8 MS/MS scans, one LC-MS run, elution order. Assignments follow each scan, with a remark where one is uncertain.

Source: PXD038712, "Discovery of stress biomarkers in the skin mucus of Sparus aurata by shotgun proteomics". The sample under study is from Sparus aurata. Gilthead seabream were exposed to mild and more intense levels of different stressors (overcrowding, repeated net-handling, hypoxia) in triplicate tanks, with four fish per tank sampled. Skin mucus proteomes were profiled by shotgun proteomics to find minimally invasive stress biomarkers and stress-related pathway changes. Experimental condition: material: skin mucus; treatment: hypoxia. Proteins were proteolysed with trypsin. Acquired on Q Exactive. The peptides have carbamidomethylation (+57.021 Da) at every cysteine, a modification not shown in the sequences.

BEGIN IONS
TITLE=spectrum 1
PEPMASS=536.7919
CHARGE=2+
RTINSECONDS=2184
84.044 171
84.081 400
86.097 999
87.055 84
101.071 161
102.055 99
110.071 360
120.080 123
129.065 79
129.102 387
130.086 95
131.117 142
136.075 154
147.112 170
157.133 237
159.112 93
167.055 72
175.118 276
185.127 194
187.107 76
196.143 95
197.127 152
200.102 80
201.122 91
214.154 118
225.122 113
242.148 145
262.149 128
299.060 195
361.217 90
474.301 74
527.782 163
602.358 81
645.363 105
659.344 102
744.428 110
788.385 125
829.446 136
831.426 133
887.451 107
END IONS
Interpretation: ALVENEQLR at M+1
Confidence: 70%
Peak identities: L/I immonium 86.097, y1 175.118, a2 157.133, b2 185.127, E-H2O immonium 84.044, parent-NH3^2 527.782, Q immonium 101.071, y6 788.385, y7 887.451, y5 659.344, E immonium 102.055, N immonium 87.055

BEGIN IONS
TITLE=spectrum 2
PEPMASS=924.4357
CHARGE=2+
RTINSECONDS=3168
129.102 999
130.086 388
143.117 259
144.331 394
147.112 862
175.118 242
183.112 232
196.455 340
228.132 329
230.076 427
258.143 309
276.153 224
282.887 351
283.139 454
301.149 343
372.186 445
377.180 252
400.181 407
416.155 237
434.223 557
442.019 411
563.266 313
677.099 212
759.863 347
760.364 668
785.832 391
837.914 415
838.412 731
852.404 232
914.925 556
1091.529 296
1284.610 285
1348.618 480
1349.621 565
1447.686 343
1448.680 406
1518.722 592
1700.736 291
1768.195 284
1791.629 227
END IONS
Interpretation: GDGVAVEELREEEGTEK at M+1
Confidence: 99%
Modified residues: none; Elemental formula: C75H123N21O33; Calculated mass: 1845.8592 Da; Backbone bonds with an ion: 9 of 16; Protein: Trichohyalin-like (LOC115580185, A0A671TIU8); Protein positions: 628-644
Peak identities: y1-H2O 129.102, y1 147.112, y15^2+i 838.412, y13^2+i 760.364, y13 1518.722, y11+i 1349.621, y4 434.223, parent-H2O^2 914.925, y11 1348.618, a5 372.186, b3 230.076, y15^2 837.914, b5 400.181, y12+i 1448.680, y1-NH3 130.086, y13^2 759.863, y12 1447.686, int. GVA 228.132, y5 563.266, y2-H2O 258.143, b16 1700.736, b12 1284.610, b9-H2O 852.404, y2 276.153

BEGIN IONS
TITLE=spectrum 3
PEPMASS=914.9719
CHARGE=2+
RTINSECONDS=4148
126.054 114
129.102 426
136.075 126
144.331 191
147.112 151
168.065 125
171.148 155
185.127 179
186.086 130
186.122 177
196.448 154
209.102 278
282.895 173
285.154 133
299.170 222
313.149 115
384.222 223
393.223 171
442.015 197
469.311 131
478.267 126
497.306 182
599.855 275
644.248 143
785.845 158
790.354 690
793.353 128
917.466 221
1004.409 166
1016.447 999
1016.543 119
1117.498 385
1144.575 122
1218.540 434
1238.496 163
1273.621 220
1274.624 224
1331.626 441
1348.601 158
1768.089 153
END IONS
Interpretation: VVQGLLTTPEPSQDTDK at M+1
Confidence: 90%
Modified residues: none; Elemental formula: C78H130N20O30; Calculated mass: 1826.9262 Da; Backbone bonds with an ion: 7 of 16; Protein: NACHT, LRR and PYD domains-containing protein 5-like (LOC115590254, A0A671TP04); Protein positions: 613-629
Peak identities: y9 1016.447, y7 790.354, y12 1331.626, y11 1218.540, y1-H2O 129.102, y10 1117.498, b4 384.222, int. QGL 299.170, b5 497.306, a2 171.148, y1 147.112, int. PSQDTD 644.248, int. VQG 285.154, a5 469.311, int. QG 186.086, int. PSQ 313.149

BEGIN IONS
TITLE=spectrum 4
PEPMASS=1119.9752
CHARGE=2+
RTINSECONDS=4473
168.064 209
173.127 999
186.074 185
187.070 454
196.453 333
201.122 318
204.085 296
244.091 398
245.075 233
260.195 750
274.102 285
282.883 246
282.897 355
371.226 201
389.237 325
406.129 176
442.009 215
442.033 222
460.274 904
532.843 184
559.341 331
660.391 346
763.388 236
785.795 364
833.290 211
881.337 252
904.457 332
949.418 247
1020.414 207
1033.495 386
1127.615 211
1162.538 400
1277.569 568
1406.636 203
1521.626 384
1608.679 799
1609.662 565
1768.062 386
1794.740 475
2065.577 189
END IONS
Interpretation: SIGGEGESDEDEEDETVAELK at M+1
Confidence: 99%
Modified residues: none; Elemental formula: C89H140N22O45; Calculated mass: 2236.9343 Da; Backbone bonds with an ion: 13 of 20; Protein: 1-phosphatidylinositol 4,5-bisphosphate phosphodiesterase (PLCB3, A0A671Z1H4); Protein positions: 538-558
Peak identities: a2 173.127, y4 460.274, y14 1608.679, y2 260.195, y11 1277.569, y16 1794.740, int. GE 187.070, y10 1162.538, int. GGE 244.091, y9 1033.495, y13 1521.626, y6 660.391, y8 904.457, y5 559.341, y3 389.237, b2 201.122, int. GES 274.102, int. DE 245.075, y3-H2O 371.226

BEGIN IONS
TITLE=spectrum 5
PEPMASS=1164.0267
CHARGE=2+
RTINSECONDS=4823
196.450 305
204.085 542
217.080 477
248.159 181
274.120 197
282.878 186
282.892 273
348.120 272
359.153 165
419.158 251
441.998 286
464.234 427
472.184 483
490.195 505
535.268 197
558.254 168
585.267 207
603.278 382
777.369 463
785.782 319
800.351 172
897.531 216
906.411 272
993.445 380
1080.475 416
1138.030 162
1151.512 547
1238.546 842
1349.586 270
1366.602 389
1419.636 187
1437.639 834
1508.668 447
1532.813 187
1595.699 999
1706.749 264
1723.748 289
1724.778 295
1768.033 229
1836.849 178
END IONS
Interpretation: SEMAALQSAAQSASSEGNAASETK at M+1
Confidence: 99%
Modified residues: none; Elemental formula: C91H152N28O41S; Calculated mass: 2325.0390 Da; Backbone bonds with an ion: 18 of 23; Protein: GRIP and coiled-coil domain containing 2 (GCC2, A0A671X7U7); Protein positions: 884-907
Peak identities: y17 1595.699, y13 1238.546, y15 1437.639, y12 1151.512, b5 490.195, b5-H2O 472.184, b2 217.080, y8 777.369, y16 1508.668, y4 464.234, y11 1080.475, y14 1366.602, b6 603.278, y10 993.445, b3 348.120, y9 906.411, y14-NH3 1349.586, y18-NH3 1706.749, b4 419.158, b6-H2O 585.267, y5 535.268, int. MAA 274.120, y15-H2O 1419.636, y2 248.159, y19 1836.849, b8-H2O 800.351, int. AASE 359.153

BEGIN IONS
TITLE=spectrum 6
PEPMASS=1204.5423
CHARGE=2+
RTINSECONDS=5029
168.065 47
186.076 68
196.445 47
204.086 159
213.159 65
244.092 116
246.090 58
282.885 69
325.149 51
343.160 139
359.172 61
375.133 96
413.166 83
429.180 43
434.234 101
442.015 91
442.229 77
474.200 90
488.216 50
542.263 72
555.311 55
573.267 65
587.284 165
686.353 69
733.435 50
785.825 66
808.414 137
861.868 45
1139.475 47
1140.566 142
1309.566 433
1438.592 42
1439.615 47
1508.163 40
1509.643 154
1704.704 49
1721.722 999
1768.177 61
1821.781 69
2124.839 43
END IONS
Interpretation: VLMNEVPDAEPECDSSSISTAR at M+1
Confidence: 90%
Modified residues: only the fixed ones; Elemental formula: C97H159N27O40S2; Calculated mass: 2406.0679 Da; Backbone bonds with an ion: 7 of 21; Protein: Trafficking protein particle complex subunit 11 (TRAPPC11, A0A671V6Y8); Protein positions: 539-560
Peak identities: y16 1721.722, y12 1309.566, b5 587.284, y14 1509.643, int. NEV 343.160, y8 808.414, int. NE 244.092, y4 434.234, int. MNE 375.133, int. MNEV 474.200, int. PDAE 413.166, b6 686.353, b2 213.159, int. LMN 359.172, int. MN 246.090, int. NEV-H2O 325.149, int. LMNE 488.216, y16-NH3 1704.704

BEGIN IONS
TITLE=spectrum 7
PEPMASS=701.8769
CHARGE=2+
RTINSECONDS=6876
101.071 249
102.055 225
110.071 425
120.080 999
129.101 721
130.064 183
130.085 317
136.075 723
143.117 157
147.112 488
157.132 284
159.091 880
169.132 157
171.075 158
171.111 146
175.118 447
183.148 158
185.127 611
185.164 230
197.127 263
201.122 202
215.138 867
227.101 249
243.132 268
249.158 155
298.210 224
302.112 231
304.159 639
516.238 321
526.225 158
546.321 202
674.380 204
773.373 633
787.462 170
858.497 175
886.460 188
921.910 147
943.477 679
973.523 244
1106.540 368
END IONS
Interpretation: EIWDAIQSGAALK at M+1
Confidence: 99%
Modified residues: none; Elemental formula: C63H100N16O20; Calculated mass: 1400.7300 Da; Backbone bonds with an ion: 7 of 12; Protein: Ubiquitin-like modifier-activating enzyme ATG7 (ATG7, A0A671VWB8); Protein positions: 118-130
Peak identities: W immonium 159.091, a2 215.138, y1-H2O 129.101, y1 147.112, y1-NH3 130.085, b2 243.132, Q immonium 101.071, y10 973.523, a1 102.055, y7 674.380, y6 546.321, y9 858.497, y8 787.462, b4-H2O 526.225

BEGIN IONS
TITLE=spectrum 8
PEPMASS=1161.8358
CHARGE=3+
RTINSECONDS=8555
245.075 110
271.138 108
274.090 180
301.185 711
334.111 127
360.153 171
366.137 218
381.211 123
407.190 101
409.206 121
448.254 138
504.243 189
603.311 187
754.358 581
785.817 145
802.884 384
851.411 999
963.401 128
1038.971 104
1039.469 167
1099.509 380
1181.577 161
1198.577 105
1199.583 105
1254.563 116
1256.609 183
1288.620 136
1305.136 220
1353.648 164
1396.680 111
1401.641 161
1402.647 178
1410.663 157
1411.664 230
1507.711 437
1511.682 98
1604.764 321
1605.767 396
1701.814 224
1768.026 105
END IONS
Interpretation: MAPFDGSAWEEEDDEAPPPPDVPYYNNFPGK at M+2
Confidence: 90%
Modified residues: none; Elemental formula: C158H213N35O53S; Calculated mass: 3480.4769 Da; Backbone bonds with an ion: 9 of 30; Protein: SHC-transforming protein 1 (SHC1, A0A671WEU5); Protein positions: 344-374
Peak identities: y15^2 851.411, y3 301.185, y13^2 754.358, y13 1507.711, y14+i 1605.767, y14^2 802.884, y9 1099.509, y14 1604.764, y12+i 1411.664, y15 1701.814, int. PPPPD 504.243, int. PPPPDV 603.311, int. PFD 360.153, y12 1410.663, y4 448.254, b9 963.401, int. PPDV 409.206, int. ED 245.075, y10+i 1199.583, y10 1198.577, int. PPPD 407.190